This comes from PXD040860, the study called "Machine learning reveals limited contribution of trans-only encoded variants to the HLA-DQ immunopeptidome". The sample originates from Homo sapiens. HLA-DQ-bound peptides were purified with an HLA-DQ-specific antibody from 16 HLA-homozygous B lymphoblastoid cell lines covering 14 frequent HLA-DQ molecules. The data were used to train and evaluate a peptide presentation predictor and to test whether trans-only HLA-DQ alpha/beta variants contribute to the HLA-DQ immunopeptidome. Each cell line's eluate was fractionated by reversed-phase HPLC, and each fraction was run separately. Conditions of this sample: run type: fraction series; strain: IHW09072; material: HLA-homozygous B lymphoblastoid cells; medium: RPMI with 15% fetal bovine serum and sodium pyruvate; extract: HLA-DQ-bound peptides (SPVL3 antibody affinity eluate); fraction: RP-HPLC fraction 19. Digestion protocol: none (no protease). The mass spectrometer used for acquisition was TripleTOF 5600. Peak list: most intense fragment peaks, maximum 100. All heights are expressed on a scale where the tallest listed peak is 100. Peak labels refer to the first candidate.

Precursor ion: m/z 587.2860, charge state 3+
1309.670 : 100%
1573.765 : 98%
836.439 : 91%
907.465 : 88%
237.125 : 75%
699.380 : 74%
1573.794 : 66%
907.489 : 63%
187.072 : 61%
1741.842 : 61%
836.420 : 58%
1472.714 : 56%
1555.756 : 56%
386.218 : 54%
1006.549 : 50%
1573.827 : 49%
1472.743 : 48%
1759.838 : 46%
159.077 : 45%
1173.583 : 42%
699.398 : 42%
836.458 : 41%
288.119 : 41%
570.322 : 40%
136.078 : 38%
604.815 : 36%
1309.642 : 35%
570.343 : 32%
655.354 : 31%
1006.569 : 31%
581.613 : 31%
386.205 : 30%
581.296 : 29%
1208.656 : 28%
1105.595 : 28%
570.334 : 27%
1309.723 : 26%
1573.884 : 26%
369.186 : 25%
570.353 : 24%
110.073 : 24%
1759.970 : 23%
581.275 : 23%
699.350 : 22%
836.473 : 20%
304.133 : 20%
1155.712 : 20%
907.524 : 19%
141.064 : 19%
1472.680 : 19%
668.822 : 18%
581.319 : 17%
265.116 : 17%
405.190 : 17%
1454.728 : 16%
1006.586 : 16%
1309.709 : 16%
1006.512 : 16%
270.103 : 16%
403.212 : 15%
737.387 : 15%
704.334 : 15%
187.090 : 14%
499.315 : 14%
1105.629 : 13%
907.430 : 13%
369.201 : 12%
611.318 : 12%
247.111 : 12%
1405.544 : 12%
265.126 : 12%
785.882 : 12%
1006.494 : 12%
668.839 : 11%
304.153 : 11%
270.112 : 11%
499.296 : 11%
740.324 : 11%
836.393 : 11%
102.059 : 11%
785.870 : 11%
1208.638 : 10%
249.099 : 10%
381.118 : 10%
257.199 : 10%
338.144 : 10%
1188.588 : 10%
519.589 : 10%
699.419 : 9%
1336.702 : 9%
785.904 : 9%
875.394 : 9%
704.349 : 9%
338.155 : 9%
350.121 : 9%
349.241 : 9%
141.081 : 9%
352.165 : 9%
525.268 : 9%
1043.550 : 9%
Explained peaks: 110.073 is Imm-H; 136.078 is Imm-Y; 159.077 is a2; 187.072 is b2; 237.125 is internal TY-CO; 247.111 is internal TY-H2O; 265.116 is internal TY; 270.112 is b3-H2O; 288.119 is b3; 304.133 is internal TCV; 338.144 is internal AHE; 369.186 is y3-NH3; 386.218 is y3; 499.296 is y4; 525.268 is y14^3; 570.334 is y5; 581.275 is prec-H2O^3; 581.613 is prec-NH3^3; 604.815 is y11^2; 655.354 is y12^2; 699.380 is y6; 836.439 is y7; 907.465 is y8; 1006.549 is y9; 1105.595 is y10; 1208.638 is y11; 1309.670 is y12; 1454.728 is y13-H2O; 1472.743 is y13; 1555.756 is y14-H2O; 1573.765 is y14; 1759.838 is prec
Peptide matches:
1. GETYTCVVAHEALPNR (0.99)
Share of listed intensity explained: 48%
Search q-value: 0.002
Taxon: Homo sapiens
Measured neutral mass: 1758.836 Da
Order not fixed by the main ion series: G1-E2, P14-R16